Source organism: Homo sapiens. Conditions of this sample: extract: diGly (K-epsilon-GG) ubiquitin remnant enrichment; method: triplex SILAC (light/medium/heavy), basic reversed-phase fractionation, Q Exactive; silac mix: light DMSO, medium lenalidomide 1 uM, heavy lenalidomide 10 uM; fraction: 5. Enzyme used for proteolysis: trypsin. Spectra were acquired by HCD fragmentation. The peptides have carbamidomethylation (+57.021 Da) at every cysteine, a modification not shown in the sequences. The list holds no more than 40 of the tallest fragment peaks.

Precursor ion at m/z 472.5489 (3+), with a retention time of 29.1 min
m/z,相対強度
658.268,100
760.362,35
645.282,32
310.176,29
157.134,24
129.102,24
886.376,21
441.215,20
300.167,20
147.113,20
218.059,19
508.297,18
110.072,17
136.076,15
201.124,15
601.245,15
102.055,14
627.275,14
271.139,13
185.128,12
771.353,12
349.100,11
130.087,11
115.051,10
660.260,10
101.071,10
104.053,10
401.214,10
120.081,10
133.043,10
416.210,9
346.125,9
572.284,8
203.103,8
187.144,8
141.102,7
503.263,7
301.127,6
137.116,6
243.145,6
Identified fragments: 147.11 y1, 310.18 y2, 441.22 y3, 601.25 y4, 301.13 y4^2, 658.27 y5, 771.35 y6, 886.38 y7, 300.17 b3, 401.21 b4, 645.28 b6, 129.10 y1-H2O, 130.09 y1-NH3, 627.28 b6-H2O, 218.06 int(GC), 346.13 int(TED), 349.10 int(GCM), 416.21 int(GKTE), 102.06 imm(E), 104.05 imm(M), 133.04 imm(C(cam)), 136.08 imm(Y)
Possible sequences: {"NGKTEDLGCMYK": "99%"}
PTMs: only the fixed ones | Explained intensity: 66% | Bond coverage: 9 of 11 | Measured neutral mass: 1414.625 Da